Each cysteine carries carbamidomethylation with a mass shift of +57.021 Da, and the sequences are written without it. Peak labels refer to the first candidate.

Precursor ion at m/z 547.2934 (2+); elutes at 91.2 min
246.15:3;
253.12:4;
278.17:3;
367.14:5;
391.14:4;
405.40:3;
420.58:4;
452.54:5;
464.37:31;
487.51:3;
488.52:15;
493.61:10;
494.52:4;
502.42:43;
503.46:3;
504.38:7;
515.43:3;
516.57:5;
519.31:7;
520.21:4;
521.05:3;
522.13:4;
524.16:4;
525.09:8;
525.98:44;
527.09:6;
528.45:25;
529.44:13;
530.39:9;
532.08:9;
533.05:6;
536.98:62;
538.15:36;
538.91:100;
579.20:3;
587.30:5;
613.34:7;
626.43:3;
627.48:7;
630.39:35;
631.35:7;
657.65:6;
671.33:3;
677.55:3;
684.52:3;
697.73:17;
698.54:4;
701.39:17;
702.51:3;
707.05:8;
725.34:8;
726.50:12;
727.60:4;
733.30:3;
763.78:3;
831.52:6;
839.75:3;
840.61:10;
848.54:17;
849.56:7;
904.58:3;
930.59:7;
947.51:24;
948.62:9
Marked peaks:
246.15  y2 +VK
464.37  y4 +AF
515.43  b4
630.39  b5 +D
701.39  b6 +A
848.54  b7 +F
947.51  b8 +V
253.12  b2-H2O
613.34  b5-NH3
831.52  b7-NH3
930.59  b8-NH3
631.35  b5 iso1
702.51  b6 iso1
849.56  b7 iso1
948.62  b8 iso1
Putative peptide: [Carbamyl]-RALMDAFVK - toss-up
Neutral mass: 1092.572 Da

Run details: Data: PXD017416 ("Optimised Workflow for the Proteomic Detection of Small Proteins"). Organism: Bacillus subtilis subsp. subtilis str. 168. The protein sample was treated with trypsin for digestion. Ion dissociation was performed by CID. The fragment scans are low resolution (about ±0.5 m/z).